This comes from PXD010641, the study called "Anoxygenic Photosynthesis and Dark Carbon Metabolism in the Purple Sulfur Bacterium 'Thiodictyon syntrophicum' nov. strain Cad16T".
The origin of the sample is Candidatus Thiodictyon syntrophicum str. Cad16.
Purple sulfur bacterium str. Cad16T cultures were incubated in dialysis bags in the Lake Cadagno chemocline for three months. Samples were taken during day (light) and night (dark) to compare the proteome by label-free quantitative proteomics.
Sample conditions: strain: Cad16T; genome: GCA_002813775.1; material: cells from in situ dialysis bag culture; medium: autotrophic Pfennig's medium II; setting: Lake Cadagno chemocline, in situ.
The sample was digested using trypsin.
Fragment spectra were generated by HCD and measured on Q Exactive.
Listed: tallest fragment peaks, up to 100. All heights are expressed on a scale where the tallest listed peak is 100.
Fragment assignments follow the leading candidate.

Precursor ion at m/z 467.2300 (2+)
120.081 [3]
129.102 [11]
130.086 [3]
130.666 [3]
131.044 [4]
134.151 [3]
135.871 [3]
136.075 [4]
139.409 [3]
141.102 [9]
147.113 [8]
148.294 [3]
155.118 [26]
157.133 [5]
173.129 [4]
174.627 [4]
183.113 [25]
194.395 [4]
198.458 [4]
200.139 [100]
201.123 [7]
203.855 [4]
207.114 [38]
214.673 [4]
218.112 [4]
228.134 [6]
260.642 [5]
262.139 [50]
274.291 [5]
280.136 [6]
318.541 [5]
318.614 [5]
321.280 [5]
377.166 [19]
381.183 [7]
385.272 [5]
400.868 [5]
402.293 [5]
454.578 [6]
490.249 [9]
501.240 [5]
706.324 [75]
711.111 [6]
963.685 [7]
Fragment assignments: {"147.113": "y1", "262.139": "y2", "377.166": "y3", "490.249": "y4", "706.324": "y6", "228.134": "b2", "129.102": "y1-H2O", "130.086": "y1-NH3", "200.139": "a2"}
Leading candidate: NITDIDDK
Estimated probability: 99%
Chemical formula: C38H64N10O17
Theoretical neutral mass: 932.4451 Da
Mass error: +0.4 ppm
Bonds covered: 5 of 7
Protein match: Cysteine--tRNA ligase (cysS, A0A2K8U3S2)
Location: 66-73
Species: Candidatus Thiodictyon
Precursor neutral mass: 932.445 Da
Order not fixed by the main ion series: N1-I2, T3-D4